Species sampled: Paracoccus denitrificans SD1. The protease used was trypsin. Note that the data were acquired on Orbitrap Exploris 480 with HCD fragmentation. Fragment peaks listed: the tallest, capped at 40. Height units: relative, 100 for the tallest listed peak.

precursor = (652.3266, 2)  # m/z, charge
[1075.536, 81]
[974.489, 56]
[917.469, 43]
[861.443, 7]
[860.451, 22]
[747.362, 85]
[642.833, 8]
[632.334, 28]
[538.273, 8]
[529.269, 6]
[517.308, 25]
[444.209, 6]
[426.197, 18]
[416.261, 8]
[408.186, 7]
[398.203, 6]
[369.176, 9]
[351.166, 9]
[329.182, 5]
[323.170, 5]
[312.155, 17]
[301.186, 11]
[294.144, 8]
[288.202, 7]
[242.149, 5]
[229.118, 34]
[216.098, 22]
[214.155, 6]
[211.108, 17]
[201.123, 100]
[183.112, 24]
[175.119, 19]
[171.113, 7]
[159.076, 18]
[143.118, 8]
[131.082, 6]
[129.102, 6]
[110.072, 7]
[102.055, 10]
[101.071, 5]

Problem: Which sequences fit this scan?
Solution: EVTGGLDDTQLR
ID confidence: very strong, 99%

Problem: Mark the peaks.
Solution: 175.119: y1; 288.202: y2; 416.261: y3; 517.308: y4; 632.334: y5; 747.362: y6; 860.451: y7; 917.469: y8; 974.489: y9; 1075.536: y10; 538.273: y10(2+); 229.118: b2; 444.209: b5; 529.269: y10-18(2+); 211.108: b2-18; 312.155: b3-18; 369.176: b4-18; 426.197: b5-18; 102.055: a1; 201.123: a2; 131.082: int(TG-28); 143.118: int(GL-28); 159.076: int(TG); 171.113: int(GL); 214.155: int(QL-28); 216.098: int(TGG); 242.149: int(QL); 329.182: int(TGGL); 101.071: imm(Q)

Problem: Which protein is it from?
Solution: Small ribosomal subunit protein bS1 (Pden_4458, A1BAH8), residues 47 to 58.

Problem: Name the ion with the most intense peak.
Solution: m/z 201.123 is assigned as a2, that is, the first 2 residues (EV), charge 1+, minus CO.

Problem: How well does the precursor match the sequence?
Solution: Calc. m/z 652.3281, error -2.2 ppm.

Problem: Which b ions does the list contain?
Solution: b2 and b5.